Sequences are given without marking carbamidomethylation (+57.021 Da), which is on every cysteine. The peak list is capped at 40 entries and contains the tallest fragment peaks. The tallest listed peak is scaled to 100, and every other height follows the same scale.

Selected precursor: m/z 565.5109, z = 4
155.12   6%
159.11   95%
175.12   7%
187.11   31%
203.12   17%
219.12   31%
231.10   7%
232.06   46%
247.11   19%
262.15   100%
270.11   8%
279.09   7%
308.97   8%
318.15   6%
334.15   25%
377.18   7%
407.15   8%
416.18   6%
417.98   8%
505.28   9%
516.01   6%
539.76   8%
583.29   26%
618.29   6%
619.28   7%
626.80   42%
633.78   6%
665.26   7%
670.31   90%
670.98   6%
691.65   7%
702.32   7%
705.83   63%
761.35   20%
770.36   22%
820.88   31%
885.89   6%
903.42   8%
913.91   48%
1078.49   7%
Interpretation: SVM(ox)VGETEASSSSQDKDKDSR (99%)
Elemental formula: C87H147N27O41S
Precursor error: +7.8 ppm
Explained intensity: 80%
Source protein: Serine/threonine-protein phosphatase 4 regulatory subunit 2 (PPP4R2, Q9NY27)
Location: 270-290
Protein's organism: Homo sapiens
Measured neutral mass: 2258.014 Da
Order not shown by the fragments: S1-V2, G5-E6, S13-D17
Peaks accounted for: 159.11 = a2; 175.12 = y1; 187.11 = b2; 219.12 = int VM(ox)-28; 231.10 = int ET; 247.11 = int VM(ox); 262.15 = y2; 334.15 = b3; 377.18 = y3; 505.28 = y4; 539.76 = y9^2; 583.29 = y10^2; 619.28 = b6; 626.80 = y11^2; 670.31 = y12^2; 691.65 = y19^3; 702.32 = b7-18; 705.83 = y13^2; 761.35 = y14-18^2; 770.36 = y14^2; 820.88 = y15^2; 913.91 = y17^2

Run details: The sample was taken from Homo sapiens. Fragment ions were generated by HCD.